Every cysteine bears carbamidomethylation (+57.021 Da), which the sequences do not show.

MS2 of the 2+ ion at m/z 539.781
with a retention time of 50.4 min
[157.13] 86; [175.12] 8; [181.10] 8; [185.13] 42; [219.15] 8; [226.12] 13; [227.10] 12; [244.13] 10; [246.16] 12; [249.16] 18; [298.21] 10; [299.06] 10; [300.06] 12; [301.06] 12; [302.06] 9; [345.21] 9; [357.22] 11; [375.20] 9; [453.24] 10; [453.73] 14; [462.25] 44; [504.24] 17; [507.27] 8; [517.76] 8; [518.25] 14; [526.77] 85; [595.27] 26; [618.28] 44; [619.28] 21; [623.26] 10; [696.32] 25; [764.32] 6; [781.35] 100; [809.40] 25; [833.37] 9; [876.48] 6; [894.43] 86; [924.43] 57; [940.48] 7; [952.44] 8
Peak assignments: a2 = 157.13 | y1 = 175.12 | b2 = 185.13 | y2 = 246.16 | b3 = 298.21 | y3 = 375.20 | y4 = 504.24 | y5 = 618.28 | y6-17 = 764.32 | y6 = 781.35 | y7 = 894.43
Top hit: AIIYNEEAR - 0.99
Modified residues: none
Molecular formula: C47H75N13O16
Matched intensity: 45%
Cleavages seen: 7 of 8
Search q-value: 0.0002
Species: Aquifex aeolicus
Precursor neutral mass: 1077.547 Da
Residues whose order the peaks leave open: A1-I2

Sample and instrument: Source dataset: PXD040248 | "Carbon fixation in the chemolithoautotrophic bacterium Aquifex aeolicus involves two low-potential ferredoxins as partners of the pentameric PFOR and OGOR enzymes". Sampled organism(s): Aquifex aeolicus. Sample conditions: strain: VF5; material: cells; medium: SME mineral medium with H2/CO2 and thiosulfate; time: late exponential phase; extract: soluble fraction. The proteins had been digested by trypsin. The mass spectrometer used was Q Exactive, with HCD as the fragmentation method.